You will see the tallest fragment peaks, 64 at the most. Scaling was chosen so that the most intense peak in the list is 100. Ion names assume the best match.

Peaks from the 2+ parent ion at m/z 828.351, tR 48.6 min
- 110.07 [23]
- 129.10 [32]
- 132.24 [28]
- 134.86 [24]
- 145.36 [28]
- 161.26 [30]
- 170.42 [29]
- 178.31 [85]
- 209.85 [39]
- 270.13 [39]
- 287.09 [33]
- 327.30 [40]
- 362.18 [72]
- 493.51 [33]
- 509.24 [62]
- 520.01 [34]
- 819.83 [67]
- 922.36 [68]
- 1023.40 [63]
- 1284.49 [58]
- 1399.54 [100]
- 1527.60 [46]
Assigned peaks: 922.36 y7+, 1023.40 y8+, 1284.49 y10+, 1399.54 y11+, 1527.60 y12+, 819.83 p-NH3++
Best candidate: KQDNFTAC[+125.0477]GEMMR, 90%
Mods: N-ethylmaleimide on C8
Molecular formula: C67H106N20O23S3
Calculated mass: 1654.6902 Da
Backbone bonds with an ion: 5 of 12
Measured neutral mass: 1654.687 Da

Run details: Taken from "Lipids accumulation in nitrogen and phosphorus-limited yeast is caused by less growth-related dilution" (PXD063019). The study covers Yarrowia lipolytica and Rhodotorula toruloides. Recorded for this sample: strain: IFO0880; material: cells; method: label-free data-dependent acquisition, Orbitrap Fusion Lumos. Enzyme: trypsin. Fragmentation method: HCD.